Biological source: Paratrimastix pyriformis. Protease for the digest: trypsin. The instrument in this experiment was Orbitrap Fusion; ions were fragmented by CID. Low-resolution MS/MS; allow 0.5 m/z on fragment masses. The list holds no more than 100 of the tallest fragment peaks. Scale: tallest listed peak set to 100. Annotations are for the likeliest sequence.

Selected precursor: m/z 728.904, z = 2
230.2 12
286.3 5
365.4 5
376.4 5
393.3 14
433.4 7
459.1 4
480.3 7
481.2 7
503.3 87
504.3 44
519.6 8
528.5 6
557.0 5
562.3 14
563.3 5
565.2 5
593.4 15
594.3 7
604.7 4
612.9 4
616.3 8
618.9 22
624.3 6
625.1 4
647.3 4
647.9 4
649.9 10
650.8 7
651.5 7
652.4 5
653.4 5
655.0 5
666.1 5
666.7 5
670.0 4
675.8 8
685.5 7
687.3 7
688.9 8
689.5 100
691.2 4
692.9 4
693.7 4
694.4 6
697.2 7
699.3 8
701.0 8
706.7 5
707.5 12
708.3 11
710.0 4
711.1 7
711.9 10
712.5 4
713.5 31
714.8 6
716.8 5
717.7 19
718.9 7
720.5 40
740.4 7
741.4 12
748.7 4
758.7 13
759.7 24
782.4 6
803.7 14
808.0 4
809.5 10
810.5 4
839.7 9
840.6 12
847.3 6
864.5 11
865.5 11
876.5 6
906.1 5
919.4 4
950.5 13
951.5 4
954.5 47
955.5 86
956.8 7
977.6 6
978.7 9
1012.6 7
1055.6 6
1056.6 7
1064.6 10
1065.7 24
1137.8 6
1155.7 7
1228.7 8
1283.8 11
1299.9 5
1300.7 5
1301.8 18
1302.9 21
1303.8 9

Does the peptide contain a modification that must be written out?
Affirmative: a TMT 6/10/11-plex tag on the N-terminus.

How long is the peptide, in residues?
Residues: 10.

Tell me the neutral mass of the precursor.
1455.793 Da, i.e. (m/z − 1.00728) × 2.

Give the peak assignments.
m/z 286.3: y2-NH3
m/z 393.3: b1
m/z 480.3: b2
m/z 503.3: y4
m/z 593.4: b3
m/z 594.3: b3 M+1
m/z 699.3: y6-H2O
m/z 712.5: a4
m/z 740.4: b4
m/z 864.5: y7
m/z 954.5: b6
m/z 977.6: y8
m/z 1055.6: b7
m/z 1064.6: y9

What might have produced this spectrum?
[+229.1629]-YSLFVDTVQR, 0.99

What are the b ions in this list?
b1, b2, b3, b4, b6 and b7.

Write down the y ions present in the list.
y4, y7, y8 and y9.

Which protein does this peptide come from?
R3H domain protein (PAPYR_5680, A0ABQ8UMC2), residues 52 to 61.